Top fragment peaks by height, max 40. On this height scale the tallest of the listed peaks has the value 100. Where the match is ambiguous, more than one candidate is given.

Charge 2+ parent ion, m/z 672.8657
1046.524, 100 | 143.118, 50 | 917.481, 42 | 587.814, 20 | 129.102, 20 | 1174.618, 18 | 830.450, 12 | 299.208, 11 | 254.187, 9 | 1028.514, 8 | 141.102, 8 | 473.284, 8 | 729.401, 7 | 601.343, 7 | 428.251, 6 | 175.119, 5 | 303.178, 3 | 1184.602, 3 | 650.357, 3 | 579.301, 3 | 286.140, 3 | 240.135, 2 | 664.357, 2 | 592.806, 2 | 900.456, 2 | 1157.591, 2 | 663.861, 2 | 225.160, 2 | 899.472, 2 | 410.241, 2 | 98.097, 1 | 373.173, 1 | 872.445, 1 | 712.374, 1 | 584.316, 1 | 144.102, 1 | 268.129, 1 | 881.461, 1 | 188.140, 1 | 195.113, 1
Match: unidentified

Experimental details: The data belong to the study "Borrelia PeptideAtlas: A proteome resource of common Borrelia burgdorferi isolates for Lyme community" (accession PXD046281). Organism of origin: Borreliella burgdorferi. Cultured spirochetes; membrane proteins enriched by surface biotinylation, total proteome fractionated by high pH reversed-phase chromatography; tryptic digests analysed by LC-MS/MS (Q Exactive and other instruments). Experimental condition: run type: fraction series; strain: B31-5A4; extract: total proteome, high pH reversed-phase fractionation; fraction: fraction 9.